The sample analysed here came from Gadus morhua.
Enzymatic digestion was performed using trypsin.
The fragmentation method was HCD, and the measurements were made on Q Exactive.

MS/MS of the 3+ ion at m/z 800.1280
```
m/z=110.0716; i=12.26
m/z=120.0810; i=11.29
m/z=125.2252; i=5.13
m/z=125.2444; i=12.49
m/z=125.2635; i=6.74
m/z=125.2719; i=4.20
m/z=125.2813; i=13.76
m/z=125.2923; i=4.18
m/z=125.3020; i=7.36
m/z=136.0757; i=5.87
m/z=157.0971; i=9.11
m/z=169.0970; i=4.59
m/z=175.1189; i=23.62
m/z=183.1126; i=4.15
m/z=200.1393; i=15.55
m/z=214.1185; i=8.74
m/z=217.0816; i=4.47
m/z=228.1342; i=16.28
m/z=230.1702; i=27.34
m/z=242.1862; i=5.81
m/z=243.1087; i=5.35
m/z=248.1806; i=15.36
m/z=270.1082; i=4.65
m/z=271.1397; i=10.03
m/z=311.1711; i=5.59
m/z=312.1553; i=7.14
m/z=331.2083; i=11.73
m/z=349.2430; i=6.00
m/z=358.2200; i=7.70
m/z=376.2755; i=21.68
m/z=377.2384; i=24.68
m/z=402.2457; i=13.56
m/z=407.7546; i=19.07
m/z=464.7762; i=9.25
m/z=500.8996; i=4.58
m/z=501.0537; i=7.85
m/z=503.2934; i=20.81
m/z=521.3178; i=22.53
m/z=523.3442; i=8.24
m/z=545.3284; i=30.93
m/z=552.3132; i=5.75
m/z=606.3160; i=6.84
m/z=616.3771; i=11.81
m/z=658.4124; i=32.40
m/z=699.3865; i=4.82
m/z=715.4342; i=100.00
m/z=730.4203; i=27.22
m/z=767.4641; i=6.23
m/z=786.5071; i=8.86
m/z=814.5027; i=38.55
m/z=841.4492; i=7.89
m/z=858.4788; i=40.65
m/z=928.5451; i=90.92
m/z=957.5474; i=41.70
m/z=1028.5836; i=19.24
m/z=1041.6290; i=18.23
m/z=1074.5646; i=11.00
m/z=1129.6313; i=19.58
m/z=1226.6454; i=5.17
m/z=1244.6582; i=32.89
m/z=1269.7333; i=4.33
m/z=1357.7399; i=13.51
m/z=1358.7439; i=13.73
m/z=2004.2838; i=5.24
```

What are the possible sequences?
(tmt)-FPALGVNILDTAVQNITAGVR
Estimated probability: 99%

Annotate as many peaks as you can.
y1 at 175.1189 | y3 at 331.2083 | y4 at 402.2457 | y5 at 503.2934 | y6 at 616.3771 | y7 at 730.4203 | y8 at 858.4788 | y9 at 957.5474 | y10 at 1028.5836 | y11 at 1129.6313 | y12 at 1244.6582 | y13 at 1357.7399 | b1 at 377.2384 | b3 at 545.3284 | b4 at 658.4124 | b5 at 715.4342 | b6 at 814.5027 | b7 at 928.5451 | b8 at 1041.6290 | b10 at 1269.7333 | y8-17 at 841.4492 | y12-18 at 1226.6454 | a1 at 349.2430 | a6 at 786.5071 | internal GV at 157.0971 | internal PA at 169.0970 | internal NI-28 at 200.1393 | internal VN at 214.1185 | internal DT at 217.0816 | internal NI at 228.1342 | internal QN at 243.1087 | internal GVN at 271.1397 | internal PALGVN at 552.3132 | immonium F at 120.0810 | whole tag at 230.1702 | y13 isotope at 1358.7439

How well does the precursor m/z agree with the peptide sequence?
m/z calculated: 800.1267. Resulting error: +1.6 ppm.

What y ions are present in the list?
y1, y3, y4, y5, y6, y7, y8, y9, y10, y11, y12 and y13.

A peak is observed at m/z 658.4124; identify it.
m/z: 658.4124 | Ion: b4 | Description: the first 4 residues (FPAL), charge 1+